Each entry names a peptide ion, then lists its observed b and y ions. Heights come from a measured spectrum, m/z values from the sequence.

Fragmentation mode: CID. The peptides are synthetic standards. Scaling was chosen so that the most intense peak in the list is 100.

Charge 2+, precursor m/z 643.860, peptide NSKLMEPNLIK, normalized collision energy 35
202.082	2	b2
260.197	7	y2
330.177	7	b3
352.176	1	b6^2
357.213	1	y6^2
373.281	5	y3
422.733	1	y7^2
443.261	26	b4
479.276	1	y8^2
487.324	2	y4
514.266	8	b9^2
543.323	50	y9^2
570.808	2	b10^2
574.302	13	b5
584.377	51	y5
586.839	20	y10^2
703.344	21	b6
713.419	29	y6
800.397	1	b7
844.460	100	y7
914.440	7	b8
957.544	82	y8
1027.524	13	b9
1085.639	6	y9
1140.608	11	b10
1172.671	1	y10

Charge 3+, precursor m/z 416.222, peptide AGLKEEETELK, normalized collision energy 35
129.066	16	b2
147.113	4	y1
185.626	1	b4^2
195.123	1	y3^2
242.150	9	b3
245.647	8	y4^2
250.147	1	b5^2
260.197	35	y2
310.169	1	y5^2
314.669	13	b6^2
370.245	9	b4
374.690	1	y6^2
379.190	34	b7^2
389.239	11	y3
429.714	8	b8^2
439.211	1	y7^2
490.287	58	y4
494.235	19	b9^2
499.287	4	b5
503.259	36	y8^2
550.777	46	b10^2
559.801	96	y9^2
588.311	100	y10^2
619.330	13	y5
628.330	13	b6
748.372	1	y6
757.373	8	b7
858.420	2	b8
877.415	3	y7
987.463	2	b9

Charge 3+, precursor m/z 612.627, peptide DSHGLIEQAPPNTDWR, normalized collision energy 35
175.119	1	y1
199.077	1	b4^2
203.066	1	b2
289.140	1	y4^2
312.161	1	b6^2
340.125	1	b3
361.198	8	y2
376.682	1	b7^2
394.688	1	y6^2
397.147	1	b4
440.712	5	b8^2
443.214	100	y7^2
476.225	41	y3
476.230	41	b9^2
478.733	5	y8^2
510.231	1	b5
542.762	1	y9^2
573.283	1	b11^2
577.273	1	y4
623.315	2	b6
630.304	1	b12^2
663.826	1	y11^2
691.316	1	y5
720.367	1	y12^2
738.342	4	b14^2
752.357	2	b7
788.369	8	y6
817.408	1	y14^2
831.381	1	b15^2
880.416	3	b8
885.421	37	y7
951.453	44	b9
956.458	2	y8
1048.506	1	b10
1084.517	1	y9
1475.676	1	b14

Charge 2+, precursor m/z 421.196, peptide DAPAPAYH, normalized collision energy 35
156.077	1	y1
187.071	4	b2
244.119	1	y4^2
284.124	1	b3
319.140	1	y2
328.164	100	y6^2
355.161	2	b4
363.682	1	y7^2
452.214	1	b5
487.230	7	y4
523.251	1	b6
558.267	3	y5
655.320	11	y6
686.314	1	b7
726.357	1	y7

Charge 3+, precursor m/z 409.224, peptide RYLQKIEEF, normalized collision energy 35
166.086	18	y1
217.132	1	b3^2
281.161	5	b4^2
295.129	2	y2
320.172	1	b2
333.179	1	y5^2
345.208	4	b5^2
397.208	26	y6^2
401.750	2	b6^2
424.171	1	y3
433.256	3	b3
453.750	1	y7^2
466.272	10	b7^2
530.793	100	b8^2
535.282	1	y8^2
537.255	2	y4
561.314	4	b4
665.350	2	y5
689.409	1	b5
793.409	1	y6
802.493	1	b6
931.536	1	b7

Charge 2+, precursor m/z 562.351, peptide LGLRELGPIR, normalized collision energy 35
171.113	2	b2
175.119	29	y1
278.184	1	y5^2
284.197	4	b3
285.174	1	b5^2
288.203	3	y2
370.227	2	b7^2
385.256	20	y3
418.753	10	b8^2
420.756	13	y7^2
440.298	23	b4
442.277	48	y4
475.295	2	b9^2
477.298	11	y8^2
505.809	10	y9^2
555.361	94	y5
569.341	26	b5
682.425	28	b6
684.404	49	y6
739.446	43	b7
836.499	8	b8
840.505	1	y7
949.583	100	b9
1010.611	1	y9

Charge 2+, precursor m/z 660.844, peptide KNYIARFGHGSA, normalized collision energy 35
234.108	2	y3
243.145	3	b2
288.132	4	y6^2
366.183	1	y7^2
371.167	11	y4
406.208	4	b3
428.189	7	y5
447.253	3	b7^2
458.243	3	y9^2
519.293	3	b4
544.293	100	b9^2
572.804	28	b10^2
575.257	11	y6
590.330	15	b5
596.797	50	y11^2
731.358	7	y7
746.431	6	b6
802.395	14	y8
893.499	12	b7
915.480	10	y9
950.521	6	b8
1078.543	16	y10
1087.580	4	b9
1144.601	1	b10
1192.586	16	y11

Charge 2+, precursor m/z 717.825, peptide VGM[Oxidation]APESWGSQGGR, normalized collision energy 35
232.140	1	y2
289.162	5	y3
304.133	11	b3
374.180	1	y7^2
375.170	18	b4
417.220	4	y4
472.222	2	b5
482.218	1	y9^2
504.252	7	y5
530.744	13	y10^2
561.274	34	y6
566.263	6	y11^2
601.265	8	b6
639.780	15	y12^2
668.291	12	y13^2
688.297	7	b7
747.353	17	y7
834.385	17	y8
874.376	13	b8
931.398	3	b9
963.428	6	y9
1018.430	2	b10
1060.481	100	y10
1131.518	21	y11
1146.488	5	b11
1203.510	1	b12
1260.531	2	b13
1278.553	1	y12
1335.575	1	y13

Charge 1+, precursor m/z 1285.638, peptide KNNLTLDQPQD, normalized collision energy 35
357.188	1	b3
359.156	1	y3
470.272	3	b4
487.215	4	y4
571.320	5	b5
602.242	1	y5
684.404	20	b6
715.326	2	y6
799.431	100	b7
816.373	10	y7
927.489	94	b8
929.457	4	y8
1024.542	6	b9
1043.500	3	y9
1152.601	35	b10
1157.543	6	y10